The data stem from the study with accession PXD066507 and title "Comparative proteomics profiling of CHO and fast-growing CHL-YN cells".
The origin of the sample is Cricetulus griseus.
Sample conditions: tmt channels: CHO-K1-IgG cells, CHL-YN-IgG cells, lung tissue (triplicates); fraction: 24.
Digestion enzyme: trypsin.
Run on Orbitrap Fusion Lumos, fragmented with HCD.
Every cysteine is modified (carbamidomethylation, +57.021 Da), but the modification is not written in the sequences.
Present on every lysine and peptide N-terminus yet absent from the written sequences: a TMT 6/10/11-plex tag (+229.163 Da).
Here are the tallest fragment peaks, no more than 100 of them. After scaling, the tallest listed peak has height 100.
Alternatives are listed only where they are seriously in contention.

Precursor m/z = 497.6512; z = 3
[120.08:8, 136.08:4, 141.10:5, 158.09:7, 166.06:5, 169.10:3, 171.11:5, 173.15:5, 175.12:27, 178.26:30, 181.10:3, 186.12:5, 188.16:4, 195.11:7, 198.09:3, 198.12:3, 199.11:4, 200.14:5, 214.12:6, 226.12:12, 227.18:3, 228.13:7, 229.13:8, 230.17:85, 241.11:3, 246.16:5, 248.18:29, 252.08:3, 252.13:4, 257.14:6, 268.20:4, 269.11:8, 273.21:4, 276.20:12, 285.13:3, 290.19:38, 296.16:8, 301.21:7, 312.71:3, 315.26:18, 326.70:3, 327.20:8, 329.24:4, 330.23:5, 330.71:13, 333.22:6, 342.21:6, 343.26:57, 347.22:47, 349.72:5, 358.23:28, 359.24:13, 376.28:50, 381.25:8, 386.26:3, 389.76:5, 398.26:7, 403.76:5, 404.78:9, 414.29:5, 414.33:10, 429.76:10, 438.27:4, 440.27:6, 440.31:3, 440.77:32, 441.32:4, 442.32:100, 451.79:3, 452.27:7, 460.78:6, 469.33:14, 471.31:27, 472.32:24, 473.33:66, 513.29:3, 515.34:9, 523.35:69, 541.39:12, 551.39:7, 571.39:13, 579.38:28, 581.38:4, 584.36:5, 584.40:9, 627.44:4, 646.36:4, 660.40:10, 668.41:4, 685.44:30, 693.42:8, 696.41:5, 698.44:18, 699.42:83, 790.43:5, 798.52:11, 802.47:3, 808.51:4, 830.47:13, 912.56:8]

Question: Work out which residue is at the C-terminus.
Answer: Arginine [R].

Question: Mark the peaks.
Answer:
y(1) +R 175.12
y(2) +A 246.16
y(3) +L 359.24
y(4) +I 472.32
y(5) +V 571.39
y(6) +N 685.44
y(7) +L 798.52
y(8) +N 912.56
b(1) +L 343.26
b(2) +V 442.32
b(3) +H 579.38
b(3) 2+ 290.19
b(4) +N 693.42
b(4) 2+ 347.22
b(5) 2+ +L 403.76
b(6) 2+ +N 460.78
y(1)-NH3 158.09
y(2)-NH3 229.13
y(3)-NH3 342.21
y(6)-NH3 668.41
b(6)-NH3 2+ 452.27
a(1) 315.26
a(2) 414.33
a(3) 551.39
int LNV 327.20
cleaved tag 230.17

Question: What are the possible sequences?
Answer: LVHNLNVILAR
Reliability: 0.99
Close rivals: nothing close
Probable second peptide in the scan: QLLDMHFK (3+, m/z 497.29): y(1) 376.28, b(2) 471.31, y(2) 523.35, b(3) 584.40, y(3) 660.40, b(4) 699.42, b(5) 830.47